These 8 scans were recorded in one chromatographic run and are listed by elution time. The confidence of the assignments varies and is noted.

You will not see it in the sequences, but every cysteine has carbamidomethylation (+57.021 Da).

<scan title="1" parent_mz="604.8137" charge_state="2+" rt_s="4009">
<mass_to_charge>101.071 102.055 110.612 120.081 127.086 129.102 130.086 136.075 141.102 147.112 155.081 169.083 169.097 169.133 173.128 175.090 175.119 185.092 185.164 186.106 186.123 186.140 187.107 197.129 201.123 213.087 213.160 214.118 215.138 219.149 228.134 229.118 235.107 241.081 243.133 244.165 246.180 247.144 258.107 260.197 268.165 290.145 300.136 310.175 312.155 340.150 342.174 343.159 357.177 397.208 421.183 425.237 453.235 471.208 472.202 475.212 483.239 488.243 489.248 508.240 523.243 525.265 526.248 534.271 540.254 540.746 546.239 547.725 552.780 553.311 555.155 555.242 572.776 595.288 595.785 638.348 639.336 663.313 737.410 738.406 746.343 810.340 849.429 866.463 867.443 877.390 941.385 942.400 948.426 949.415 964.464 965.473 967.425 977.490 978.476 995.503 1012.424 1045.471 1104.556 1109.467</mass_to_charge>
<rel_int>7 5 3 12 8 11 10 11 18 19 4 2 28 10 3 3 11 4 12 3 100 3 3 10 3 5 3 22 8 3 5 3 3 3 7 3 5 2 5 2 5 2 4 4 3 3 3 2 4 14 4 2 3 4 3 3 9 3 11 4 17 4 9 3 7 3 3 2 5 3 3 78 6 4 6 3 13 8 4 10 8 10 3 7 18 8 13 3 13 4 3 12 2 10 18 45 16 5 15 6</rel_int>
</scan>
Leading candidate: NVQEVLQ(+0.98)SYK (confidence 95%)
PTMs: deamidation on Q7 | Protein's organism: Marchantia polymorpha | Order not shown by the fragments: N1-V2
Fragment matches: {"y1": 147.112, "y2": 310.175, "y3": 397.208, "y4": 526.248, "y5": 639.336, "y6": 738.406, "y7": 867.443, "y8": 995.503, "b2": 214.118, "b3": 342.174, "y1-18": 129.102, "y1-17": 130.086, "y4-18": 508.240, "y7-18": 849.429, "y8-18": 977.490, "y8-17": 978.476, "y8-18(2+)": 489.248, "b9-17": 1045.471, "a2": 186.123, "internal-VQE": 357.177, "imm. Q": 101.071, "imm. E": 102.055, "imm. Y": 136.075}

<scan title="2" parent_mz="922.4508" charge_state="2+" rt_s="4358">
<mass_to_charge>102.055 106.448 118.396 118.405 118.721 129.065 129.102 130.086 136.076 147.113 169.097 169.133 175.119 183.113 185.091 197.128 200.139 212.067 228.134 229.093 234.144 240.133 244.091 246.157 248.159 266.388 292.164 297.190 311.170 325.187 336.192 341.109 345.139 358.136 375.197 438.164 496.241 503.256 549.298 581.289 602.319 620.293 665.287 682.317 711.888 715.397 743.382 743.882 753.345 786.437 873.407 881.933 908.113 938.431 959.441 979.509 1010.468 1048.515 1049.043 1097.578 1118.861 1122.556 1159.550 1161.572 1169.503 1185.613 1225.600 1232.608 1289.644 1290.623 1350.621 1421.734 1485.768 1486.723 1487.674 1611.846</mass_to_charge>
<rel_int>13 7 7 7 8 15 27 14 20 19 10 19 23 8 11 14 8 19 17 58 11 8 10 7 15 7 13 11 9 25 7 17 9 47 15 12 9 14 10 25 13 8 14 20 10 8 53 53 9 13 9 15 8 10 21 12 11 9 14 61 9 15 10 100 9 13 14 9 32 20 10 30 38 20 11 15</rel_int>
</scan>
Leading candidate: NNEPVGAPM(+15.99)MALVQAER at M+1 (confidence 55%) or NNEPVGAPMM(+15.99)ALVQAER at M+1 (confidence 40%)
Protein's organism: Marchantia polymorpha
Fragment matches (best match): {"y1": 175.119, "y3": 375.197, "y4": 503.256, "y5": 602.319, "y6": 715.397, "y7": 786.437, "y10": 1161.572, "y10(2+)": 581.289, "y11": 1232.608, "y12": 1289.644, "y14": 1485.768, "y14(2+)": 743.382, "b2": 229.093, "b3": 358.136, "b7": 682.317, "y10-64": 1097.578, "b2-17": 212.067, "b3-17": 341.109, "b4-17": 438.164, "b7-17": 665.287, "internal-VGA": 228.134, "internal-PVGA": 325.187, "imm. E": 102.055, "y14(2+)+i": 743.882}

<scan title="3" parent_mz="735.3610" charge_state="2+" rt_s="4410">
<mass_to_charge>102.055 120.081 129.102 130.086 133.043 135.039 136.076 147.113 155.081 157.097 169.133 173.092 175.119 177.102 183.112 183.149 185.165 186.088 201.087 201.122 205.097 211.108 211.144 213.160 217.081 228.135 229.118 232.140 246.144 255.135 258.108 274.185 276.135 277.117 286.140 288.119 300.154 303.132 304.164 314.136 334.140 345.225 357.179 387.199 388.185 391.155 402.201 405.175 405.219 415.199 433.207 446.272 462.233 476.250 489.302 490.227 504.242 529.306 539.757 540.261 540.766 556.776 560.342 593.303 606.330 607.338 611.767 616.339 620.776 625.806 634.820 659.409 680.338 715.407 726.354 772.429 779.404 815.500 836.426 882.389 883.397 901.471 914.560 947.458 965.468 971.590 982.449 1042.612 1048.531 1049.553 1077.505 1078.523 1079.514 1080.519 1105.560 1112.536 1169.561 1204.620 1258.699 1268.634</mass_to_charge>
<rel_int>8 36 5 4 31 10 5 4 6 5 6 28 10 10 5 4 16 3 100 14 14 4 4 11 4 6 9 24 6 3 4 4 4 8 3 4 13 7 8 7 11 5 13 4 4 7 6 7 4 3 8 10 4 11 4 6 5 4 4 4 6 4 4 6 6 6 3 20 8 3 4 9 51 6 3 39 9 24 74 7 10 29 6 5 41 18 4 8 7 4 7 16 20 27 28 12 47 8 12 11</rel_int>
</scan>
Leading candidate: AEVGFEGVSM(+15.99)TLGR at M+1 (confidence 99%)
PTMs: oxidation on M10 | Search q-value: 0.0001 | Protein's organism: Marchantia polymorpha | Order not shown by the fragments: A1-E2
Fragment matches: {"y1": 175.119, "y2": 232.140, "y3": 345.225, "y4": 446.272, "y5": 593.303, "y6": 680.338, "y7": 779.404, "y8": 836.426, "y9": 965.468, "y10": 1112.536, "y10(2+)": 556.776, "y11": 1169.561, "y12": 1268.634, "y12(2+)": 634.820, "b2": 201.087, "b3": 300.154, "b4": 357.179, "b5": 504.242, "y5-64": 529.306, "y6-64": 616.339, "y7-64": 715.407, "y8-64": 772.429, "y9-64": 901.471, "y9-18": 947.458, "y11-64": 1105.560, "y12-18(2+)": 625.806, "a2": 173.092, "a5": 476.250, "p-17(2+)": 726.354, "internal-VG-28": 129.102, "internal-VG": 157.097, "internal-GF-28": 177.102, "internal-EV-28": 201.122, "internal-GF": 205.097, "internal-EV-18": 211.108, "internal-EV": 229.118, "internal-FE": 277.117, "internal-EVG": 286.140, "internal-VGF": 304.164, "internal-GFE": 334.140, "internal-EVGF": 433.207, "imm. E": 102.055, "imm. F": 120.081}

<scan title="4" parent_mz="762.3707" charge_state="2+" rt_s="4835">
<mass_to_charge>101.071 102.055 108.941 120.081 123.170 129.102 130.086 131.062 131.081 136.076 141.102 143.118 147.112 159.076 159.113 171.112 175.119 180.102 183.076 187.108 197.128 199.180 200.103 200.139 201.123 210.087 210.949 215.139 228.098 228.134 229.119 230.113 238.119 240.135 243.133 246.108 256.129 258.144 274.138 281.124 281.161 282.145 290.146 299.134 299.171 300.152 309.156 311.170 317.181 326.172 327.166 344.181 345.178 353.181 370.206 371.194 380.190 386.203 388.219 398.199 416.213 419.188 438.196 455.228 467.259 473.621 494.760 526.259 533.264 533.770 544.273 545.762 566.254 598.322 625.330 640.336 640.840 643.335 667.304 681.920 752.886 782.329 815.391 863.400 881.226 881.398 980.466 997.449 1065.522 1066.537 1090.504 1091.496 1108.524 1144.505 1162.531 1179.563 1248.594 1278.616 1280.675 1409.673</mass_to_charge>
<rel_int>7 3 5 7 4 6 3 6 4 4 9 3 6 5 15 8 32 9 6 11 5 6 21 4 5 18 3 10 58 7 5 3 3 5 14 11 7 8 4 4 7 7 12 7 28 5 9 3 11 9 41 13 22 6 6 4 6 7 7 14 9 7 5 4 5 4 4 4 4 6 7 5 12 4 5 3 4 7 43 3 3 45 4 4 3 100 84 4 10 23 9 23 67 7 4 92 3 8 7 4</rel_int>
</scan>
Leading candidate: ASSVAQVVN(+0.98)TFEDR (confidence 99%)
PTMs: deamidation on N9 | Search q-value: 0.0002 | Order not shown by the fragments: A1-S2
Fragment matches: {"y1": 175.119, "y2": 290.146, "y3": 419.188, "y4": 566.254, "y5": 667.304, "y6": 782.329, "y7": 881.398, "y8": 980.466, "y9": 1108.524, "y10": 1179.563, "b2": 159.076, "b3": 246.108, "b4": 345.178, "b5": 416.213, "b6": 544.273, "b7": 643.335, "y9-17": 1091.496, "y9-18(2+)": 545.762, "y10-17": 1162.531, "b3-18": 228.098, "b4-18": 327.166, "b5-18": 398.199, "b6-18": 526.259, "b7-18": 625.330, "a2": 131.081, "a4": 317.181, "a5": 388.219, "internal-VA-28": 143.118, "internal-SV-28": 159.113, "internal-VA": 171.112, "internal-SV": 187.108, "internal-AQ": 200.103, "internal-QV-28": 200.139, "internal-QV": 228.134, "internal-SVA-18": 240.135, "internal-SSV-18": 256.129, "internal-SVA": 258.144, "internal-SSV": 274.138, "internal-VAQ": 299.171, "internal-SVAQ": 386.203, "imm. Q": 101.071, "imm. E": 102.055, "imm. F": 120.081}

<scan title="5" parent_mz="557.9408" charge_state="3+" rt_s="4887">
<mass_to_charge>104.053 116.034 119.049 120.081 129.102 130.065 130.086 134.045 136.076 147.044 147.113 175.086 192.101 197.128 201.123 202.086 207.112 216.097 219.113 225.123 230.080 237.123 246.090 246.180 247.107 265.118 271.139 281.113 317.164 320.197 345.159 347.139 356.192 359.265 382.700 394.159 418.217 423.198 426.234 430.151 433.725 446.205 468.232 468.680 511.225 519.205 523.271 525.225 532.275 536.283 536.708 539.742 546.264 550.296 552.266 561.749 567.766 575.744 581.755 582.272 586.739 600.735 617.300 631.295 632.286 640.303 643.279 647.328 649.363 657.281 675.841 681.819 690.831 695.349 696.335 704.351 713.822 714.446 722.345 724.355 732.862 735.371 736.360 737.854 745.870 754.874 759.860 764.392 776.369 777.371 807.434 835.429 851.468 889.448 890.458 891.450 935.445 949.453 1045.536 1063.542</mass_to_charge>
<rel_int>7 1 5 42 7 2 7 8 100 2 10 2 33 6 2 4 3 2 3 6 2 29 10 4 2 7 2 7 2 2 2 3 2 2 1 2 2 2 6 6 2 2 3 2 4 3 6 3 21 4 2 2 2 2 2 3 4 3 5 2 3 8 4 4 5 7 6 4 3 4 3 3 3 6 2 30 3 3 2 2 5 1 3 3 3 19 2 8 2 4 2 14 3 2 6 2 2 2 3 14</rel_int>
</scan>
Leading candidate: no reliable match

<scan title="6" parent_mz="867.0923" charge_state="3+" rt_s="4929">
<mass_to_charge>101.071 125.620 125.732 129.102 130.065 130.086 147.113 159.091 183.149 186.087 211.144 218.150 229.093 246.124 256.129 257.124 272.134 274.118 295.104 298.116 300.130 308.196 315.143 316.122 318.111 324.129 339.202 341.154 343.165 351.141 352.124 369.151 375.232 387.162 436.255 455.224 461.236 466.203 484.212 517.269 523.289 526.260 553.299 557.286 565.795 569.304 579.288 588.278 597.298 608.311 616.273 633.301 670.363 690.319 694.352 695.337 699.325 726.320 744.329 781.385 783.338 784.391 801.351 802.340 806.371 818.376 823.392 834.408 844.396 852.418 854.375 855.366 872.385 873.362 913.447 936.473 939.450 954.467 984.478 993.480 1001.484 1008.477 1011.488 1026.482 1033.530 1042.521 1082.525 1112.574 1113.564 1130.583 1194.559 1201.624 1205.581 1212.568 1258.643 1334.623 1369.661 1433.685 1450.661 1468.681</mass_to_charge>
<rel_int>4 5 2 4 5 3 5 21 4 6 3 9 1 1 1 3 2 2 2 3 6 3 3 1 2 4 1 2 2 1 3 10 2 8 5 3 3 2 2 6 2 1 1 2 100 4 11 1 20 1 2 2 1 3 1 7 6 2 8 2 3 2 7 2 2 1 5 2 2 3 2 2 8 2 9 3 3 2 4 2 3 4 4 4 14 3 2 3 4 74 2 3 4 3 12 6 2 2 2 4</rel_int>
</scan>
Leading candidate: AGGGGSPLPSASSWQGAPPIQSFNEAK at M+1 (confidence 99%)
PTMs: none | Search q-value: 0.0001 | Order not shown by the fragments: A1-G3, S22-F23, N24-E25
Fragment matches: {"y1": 147.113, "y2": 218.150, "y4": 461.236, "y6": 695.337, "y7": 823.392, "y8": 936.473, "y9": 1033.530, "y9(2+)": 517.269, "y10": 1130.583, "y10(2+)": 565.795, "y11": 1201.624, "y12": 1258.643, "y19(2+)": 1001.484, "b3": 186.087, "b5": 300.130, "b6": 387.162, "b7": 484.212, "b8": 597.298, "b9": 694.352, "b10": 781.385, "b11": 852.418, "b12": 939.450, "b13": 1026.482, "b14": 1212.568, "b17": 1468.681, "y1-18": 129.102, "y1-17": 130.086, "y7-17": 806.371, "y10-18": 1112.574, "y10-17": 1113.564, "y10-17(2+)": 557.286, "y13-17": 1369.661, "b6-18": 369.151, "b7-18": 466.203, "b8-18": 579.288, "b11-18": 834.408, "b13-18": 1008.477, "b14-18": 1194.559, "b17-18": 1450.661, "a2": 101.071, "a5": 272.134, "a8": 569.304, "internal-PL-28": 183.149, "internal-PL": 211.144, "internal-GGGG": 229.093, "internal-SW-28": 246.124, "internal-PSA": 256.129, "internal-QGA": 257.124, "internal-SW": 274.118, "internal-PLP": 308.196, "internal-WQ": 315.143, "internal-PIQ": 339.202, "internal-PPIQ": 436.255, "internal-PPIQS": 523.289, "internal-PLPSAS": 553.299, "internal-PSASSW": 616.273, "imm. W": 159.091}

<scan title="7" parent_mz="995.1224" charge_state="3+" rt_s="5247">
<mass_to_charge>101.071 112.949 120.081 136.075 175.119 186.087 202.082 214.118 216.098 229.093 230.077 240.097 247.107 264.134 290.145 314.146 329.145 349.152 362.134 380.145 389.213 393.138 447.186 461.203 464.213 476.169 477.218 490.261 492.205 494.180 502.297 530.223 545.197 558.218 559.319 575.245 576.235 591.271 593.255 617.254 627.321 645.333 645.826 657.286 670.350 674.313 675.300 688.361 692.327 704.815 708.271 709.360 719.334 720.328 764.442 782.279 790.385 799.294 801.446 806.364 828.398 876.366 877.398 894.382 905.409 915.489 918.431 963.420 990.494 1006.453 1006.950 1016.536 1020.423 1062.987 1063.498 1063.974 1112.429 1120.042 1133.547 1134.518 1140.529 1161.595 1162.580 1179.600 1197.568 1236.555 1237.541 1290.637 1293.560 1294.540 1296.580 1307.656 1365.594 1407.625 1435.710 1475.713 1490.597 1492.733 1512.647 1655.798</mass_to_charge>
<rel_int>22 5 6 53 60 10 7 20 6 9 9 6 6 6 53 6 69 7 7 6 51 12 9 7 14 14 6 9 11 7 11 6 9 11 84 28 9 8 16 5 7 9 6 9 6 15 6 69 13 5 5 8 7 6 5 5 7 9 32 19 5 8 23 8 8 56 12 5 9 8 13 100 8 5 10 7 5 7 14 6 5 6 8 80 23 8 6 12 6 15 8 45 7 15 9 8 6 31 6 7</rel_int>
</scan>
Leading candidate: VNDYTVDSMTSNYGQQYTNLEGLVDR at M+1 (confidence 98%)
PTMs: none | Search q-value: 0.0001 | Protein's organism: Marchantia polymorpha | Order not shown by the fragments: V1-N2, D7-S8, M9-N12
Fragment matches: {"y1": 175.119, "y2": 290.145, "y3": 389.213, "y4": 502.297, "y5": 559.319, "y6": 688.361, "y7": 801.446, "y8": 915.489, "y9": 1016.536, "y10": 1179.600, "y11": 1307.656, "y12": 1435.710, "y13": 1492.733, "y14": 1655.798, "y14(2+)": 828.398, "b2": 214.118, "b3": 329.145, "b4": 492.205, "b5": 593.255, "b6": 692.327, "b8": 894.382, "b13": 1490.597, "y6-18": 670.350, "y10-18": 1161.595, "y10-17": 1162.580, "y11-17": 1290.637, "y11-18(2+)": 645.333, "y12-18(2+)": 709.360, "y13-17": 1475.713, "b5-18": 575.245, "b6-18": 674.313, "b6-17": 675.300, "b8-18": 876.366, "a4": 464.213, "internal-GQ": 186.087, "internal-SN": 202.082, "internal-TN": 216.098, "internal-ND": 230.077, "internal-GQQ": 314.146, "internal-YGQ": 349.152, "internal-DYT-18": 362.134, "internal-DYT": 380.145, "internal-NDY": 393.138, "imm. Q": 101.071, "imm. Y": 136.075}

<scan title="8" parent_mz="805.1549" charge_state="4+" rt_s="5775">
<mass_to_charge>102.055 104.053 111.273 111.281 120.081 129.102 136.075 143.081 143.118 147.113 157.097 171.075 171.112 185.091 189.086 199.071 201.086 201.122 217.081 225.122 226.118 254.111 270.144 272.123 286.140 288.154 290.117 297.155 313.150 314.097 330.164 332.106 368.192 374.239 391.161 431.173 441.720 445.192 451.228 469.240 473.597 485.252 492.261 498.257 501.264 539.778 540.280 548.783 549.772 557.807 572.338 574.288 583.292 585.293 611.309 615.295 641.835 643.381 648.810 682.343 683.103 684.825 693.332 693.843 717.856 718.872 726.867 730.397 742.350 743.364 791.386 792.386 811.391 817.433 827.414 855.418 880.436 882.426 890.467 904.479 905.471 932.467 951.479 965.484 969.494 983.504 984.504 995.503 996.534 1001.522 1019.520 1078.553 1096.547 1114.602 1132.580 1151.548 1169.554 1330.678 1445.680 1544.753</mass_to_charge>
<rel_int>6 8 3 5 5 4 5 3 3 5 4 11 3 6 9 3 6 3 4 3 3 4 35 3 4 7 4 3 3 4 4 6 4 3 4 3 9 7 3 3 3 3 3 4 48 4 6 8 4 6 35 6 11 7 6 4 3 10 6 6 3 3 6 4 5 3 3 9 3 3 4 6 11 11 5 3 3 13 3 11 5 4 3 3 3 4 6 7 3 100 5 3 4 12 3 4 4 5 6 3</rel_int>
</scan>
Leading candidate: STVPAGAATAAAEALTSMAVDSELPSSSAPTNLK at M+1 (confidence 90%)
PTMs: none | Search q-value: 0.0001 | Protein's organism: Marchantia polymorpha | Order not shown by the fragments: S1-T2, P4-A10, E13-A19, V20-D21, S22-E23, P30-T31, N32-L33
Fragment matches: {"y1": 147.113, "y3": 374.239, "y5": 572.338, "y6": 643.381, "y7": 730.397, "y8": 817.433, "y9": 904.479, "y10": 1001.522, "y10(2+)": 501.264, "y11": 1114.602, "y11(2+)": 557.807, "y13": 1330.678, "y15": 1544.753, "b2": 189.086, "b3": 288.154, "b10": 827.414, "b12": 969.494, "y1-18": 129.102, "y10-18": 983.504, "y10-17": 984.504, "y10-18(2+)": 492.261, "b2-18": 171.075, "b3-18": 270.144, "b11-18": 880.436, "b12-18": 951.479, "b14-18": 1151.548, "internal-AA": 143.081, "internal-AV-28": 143.118, "internal-PS-28": 157.097, "internal-AV": 171.112, "internal-PS": 185.091, "internal-SE-18": 199.071, "internal-AE": 201.086, "internal-TV": 201.122, "internal-SE": 217.081, "internal-PAG": 226.118, "internal-AAE-18": 254.111, "internal-AAE": 272.123, "internal-AVD": 286.140, "internal-SMA": 290.117, "internal-PAGA": 297.155, "internal-PTN": 313.150, "internal-DSE-18": 314.097, "internal-SEL": 330.164, "internal-DSE": 332.106, "internal-PAGAA": 368.192, "internal-TSMA": 391.161, "internal-VDSE": 431.173, "internal-DSEL": 445.192, "internal-PAGAAT": 469.240, "imm. E": 102.055, "imm. M": 104.053}

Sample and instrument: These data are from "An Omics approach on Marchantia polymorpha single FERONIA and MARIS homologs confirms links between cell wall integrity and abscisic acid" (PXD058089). This one is from Marchantia polymorpha. Sample details: run type: fraction series; material: thallus with rhizoids; pooled conditions: Tak-1, Tak-2, Mpfer-1, Mpmri-1; extract: strong cation exchange fractionation; fraction: SCX fraction 5. Proteolysis was carried out with trypsin. Fragmentation was carried out by HCD, with Q Exactive Plus as the instrument.